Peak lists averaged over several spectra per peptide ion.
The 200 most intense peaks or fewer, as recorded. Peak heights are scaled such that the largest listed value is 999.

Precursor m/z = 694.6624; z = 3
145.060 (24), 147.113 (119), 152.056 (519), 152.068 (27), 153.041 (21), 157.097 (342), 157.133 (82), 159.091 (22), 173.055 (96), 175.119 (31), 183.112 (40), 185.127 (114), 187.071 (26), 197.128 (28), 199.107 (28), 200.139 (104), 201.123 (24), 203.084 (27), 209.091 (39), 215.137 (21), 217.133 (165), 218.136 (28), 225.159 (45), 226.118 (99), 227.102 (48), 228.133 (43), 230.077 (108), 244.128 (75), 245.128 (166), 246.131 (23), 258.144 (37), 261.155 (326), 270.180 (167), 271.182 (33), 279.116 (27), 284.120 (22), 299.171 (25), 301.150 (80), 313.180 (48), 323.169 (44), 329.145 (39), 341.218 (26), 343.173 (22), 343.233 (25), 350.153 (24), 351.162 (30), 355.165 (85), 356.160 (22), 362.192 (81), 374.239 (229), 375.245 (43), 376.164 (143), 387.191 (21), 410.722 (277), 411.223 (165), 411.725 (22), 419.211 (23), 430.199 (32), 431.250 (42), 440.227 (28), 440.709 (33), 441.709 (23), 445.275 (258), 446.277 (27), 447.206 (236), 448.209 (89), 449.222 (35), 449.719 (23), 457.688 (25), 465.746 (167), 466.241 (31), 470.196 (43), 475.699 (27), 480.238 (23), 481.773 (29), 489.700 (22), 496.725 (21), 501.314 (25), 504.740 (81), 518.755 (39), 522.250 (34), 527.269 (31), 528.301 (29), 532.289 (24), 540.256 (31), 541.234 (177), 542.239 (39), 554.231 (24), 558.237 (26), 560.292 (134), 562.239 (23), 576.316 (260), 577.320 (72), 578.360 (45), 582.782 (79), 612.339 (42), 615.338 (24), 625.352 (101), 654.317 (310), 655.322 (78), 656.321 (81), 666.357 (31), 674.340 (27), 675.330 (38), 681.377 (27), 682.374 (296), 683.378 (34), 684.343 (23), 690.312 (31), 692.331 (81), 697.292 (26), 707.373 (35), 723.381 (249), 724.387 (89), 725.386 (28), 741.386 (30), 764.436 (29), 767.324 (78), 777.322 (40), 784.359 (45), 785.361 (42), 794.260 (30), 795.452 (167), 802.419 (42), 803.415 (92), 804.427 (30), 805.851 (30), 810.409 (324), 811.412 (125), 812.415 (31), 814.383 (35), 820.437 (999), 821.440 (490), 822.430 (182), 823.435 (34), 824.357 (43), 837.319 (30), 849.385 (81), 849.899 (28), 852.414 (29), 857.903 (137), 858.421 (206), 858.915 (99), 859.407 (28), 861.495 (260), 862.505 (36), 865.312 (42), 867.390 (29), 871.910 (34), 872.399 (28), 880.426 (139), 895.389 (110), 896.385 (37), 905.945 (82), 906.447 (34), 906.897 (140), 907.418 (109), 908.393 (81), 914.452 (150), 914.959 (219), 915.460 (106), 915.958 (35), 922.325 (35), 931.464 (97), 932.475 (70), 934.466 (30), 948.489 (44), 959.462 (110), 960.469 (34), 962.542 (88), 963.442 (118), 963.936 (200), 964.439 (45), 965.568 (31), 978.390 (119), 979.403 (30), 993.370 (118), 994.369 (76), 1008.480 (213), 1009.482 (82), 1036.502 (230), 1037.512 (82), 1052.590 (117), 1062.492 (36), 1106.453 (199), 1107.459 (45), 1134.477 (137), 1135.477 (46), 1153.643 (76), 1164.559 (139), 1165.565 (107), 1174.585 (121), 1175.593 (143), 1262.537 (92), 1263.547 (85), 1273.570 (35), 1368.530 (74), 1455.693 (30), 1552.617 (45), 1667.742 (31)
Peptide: GVLADRES[Phospho]PEQPFMALNK
Confidence: 0.99
Could also be: -
Modifications: phosphorylation on S8 | Matched intensity: 57% | Bonds covered: 14 of 17 | From protein: Caspase recruitment domain-containing protein 9 (Card9, A2AIV8) | Order not shown by the fragments: G1-V2, D5-R6, P9-E10
Peaks accounted for: 147.113 y1+, 157.097 b2+, 157.133 LA-CO internal, 185.127 LA internal, 187.071 AD internal, 199.107 PE-CO internal, 200.139 LN-CO internal, 203.084 MA internal, 209.091 PE-H2O internal, 217.133 PF-CO internal, 218.136 PF-CO internal isotope, 226.118 QP internal, 227.102 PE internal, 228.133 LN internal, 244.128 y2-NH3+, 245.128 PF internal, 246.131 PF internal isotope, 261.155 y2+, 270.180 b3+, 271.182 b3+ isotope, 279.116 FM internal, 299.171 ALN internal, 341.218 b4+, 343.173 ADR internal, 350.153 FMA internal, 355.165 PEQ internal, 362.192 y6++, 374.239 y3+, 375.245 y3+ isotope, 376.164 PFM internal, 410.722 y7++, 411.223 y7++ isotope, 411.725 y7++ 2nd isotope, 445.275 y4+, 446.277 y4+ isotope, 447.206 PFMA internal, 448.209 PFMA internal isotope, 466.241 y8-NH3++, 518.755 b10-H3PO4++, 560.292 PFMAL internal, 576.316 y5+, 577.320 y5+ isotope, 582.782 b11-H3PO4++, 612.339 b6+, 674.340 PFMALN internal, 723.381 y6+, 724.387 y6+ isotope, 725.386 y6+ 2nd isotope, 741.386 b7+, 803.415 y7-NH3+, 804.427 y7-NH3+ isotope, 810.409 b8-H3PO4+, 811.412 b8-H3PO4+ isotope, 812.415 b8-H3PO4+ 2nd isotope, 820.437 y7+, 821.440 y7+ isotope, 822.430 y7+ 2nd isotope, 823.435 y7+ 3rd isotope, 857.903 y15-H3PO4++, 906.897 y15++, 908.393 b8+, 914.452 y16-H3PO4++, 914.959 y16-H3PO4++ isotope, 915.460 y16-H3PO4++ 2nd isotope, 915.958 y16-H3PO4++ 3rd isotope, 931.464 y8-NH3+, 932.475 y8-NH3+ isotope, 948.489 y8+, 963.442 y16++, 963.936 y16++ isotope, 964.439 y16++ 2nd isotope, 1036.502 b10-H3PO4+, 1037.512 b10-H3PO4+ isotope, 1134.477 b10+, 1135.477 b10+ isotope, 1164.559 b11-H3PO4+, 1165.565 b11-H3PO4+ isotope, 1174.585 y10+, 1175.593 y10+ isotope, 1262.537 b11+, 1263.547 b11+ isotope

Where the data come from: In terms of species, the sample is from Mus musculus. Method used for fragmentation: HCD.